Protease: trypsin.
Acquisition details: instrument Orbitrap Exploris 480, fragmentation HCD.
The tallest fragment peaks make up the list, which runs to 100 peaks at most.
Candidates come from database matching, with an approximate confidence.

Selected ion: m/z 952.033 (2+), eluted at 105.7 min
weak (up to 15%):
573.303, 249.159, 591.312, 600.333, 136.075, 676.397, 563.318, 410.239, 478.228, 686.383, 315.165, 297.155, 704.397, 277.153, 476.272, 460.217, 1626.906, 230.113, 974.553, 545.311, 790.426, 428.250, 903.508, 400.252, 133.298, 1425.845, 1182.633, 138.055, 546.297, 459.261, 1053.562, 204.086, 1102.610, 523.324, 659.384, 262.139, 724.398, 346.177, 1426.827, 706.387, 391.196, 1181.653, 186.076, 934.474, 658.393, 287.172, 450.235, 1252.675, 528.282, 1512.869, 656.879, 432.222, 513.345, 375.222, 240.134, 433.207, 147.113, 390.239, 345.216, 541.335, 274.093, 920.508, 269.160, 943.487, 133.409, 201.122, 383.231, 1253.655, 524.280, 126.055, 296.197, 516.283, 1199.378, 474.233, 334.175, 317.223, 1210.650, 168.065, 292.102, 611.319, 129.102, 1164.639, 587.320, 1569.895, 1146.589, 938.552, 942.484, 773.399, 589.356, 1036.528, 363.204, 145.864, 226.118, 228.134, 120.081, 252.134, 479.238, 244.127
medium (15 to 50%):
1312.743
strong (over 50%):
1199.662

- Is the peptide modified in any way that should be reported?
  No.

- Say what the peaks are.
  147.113 is y1 +K, 262.139 is y2 +D, 375.222 is y3 +L, 476.272 is y4 +T, 589.356 is y5 +I, 676.397 is y6 +S, 790.426 is y7 +N, 903.508 is y8 +L, 974.553 is y9 +A, 1102.610 is y10 +Q, 1199.662 is y11 +P, 600.333 is y11^2, 1312.743 is y12 +L, 656.879 is y12^2, 1425.845 is y13 +I, 1512.869 is y14 +S, 1569.895 is y15 +G, 1626.906 is y16 +G, 277.153 is b2 +YL, 334.175 is b3 +G, 391.196 is b4 +G, 478.228 is b5 +S, 591.312 is b6 +I, 704.397 is b7 +L, 129.102 is y1-H2O, 244.127 is y2-H2O, 773.399 is y7-NH3, 1181.653 is y11-H2O, 1182.633 is y11-NH3, 460.217 is b5-H2O, 573.303 is b6-H2O, 686.383 is b7-H2O, 1210.650 is b12-NH3, 249.159 is a2, 363.204 is a4, 450.235 is a5, 563.318 is a6, 201.122 is internal SI, 226.118 is internal PQ, 228.134 is internal LN, 297.155 is internal PQA, 315.165 is internal LNS, 410.239 is internal LPQA, 428.250 is internal LNSI, 524.280 is internal PQALN, 136.075 is imm. Y

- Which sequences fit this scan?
  YLGGSILPQALNSITLDK
P(correct): 99%
Next best: -

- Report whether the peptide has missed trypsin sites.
  It has none.

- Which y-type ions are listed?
  y1, y2, y3, y4, y5, y6, y7, y8, y9, y10, y11, y12, y13, y14, y15 and y16.

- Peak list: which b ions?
  b2, b3, b4, b5, b6 and b7.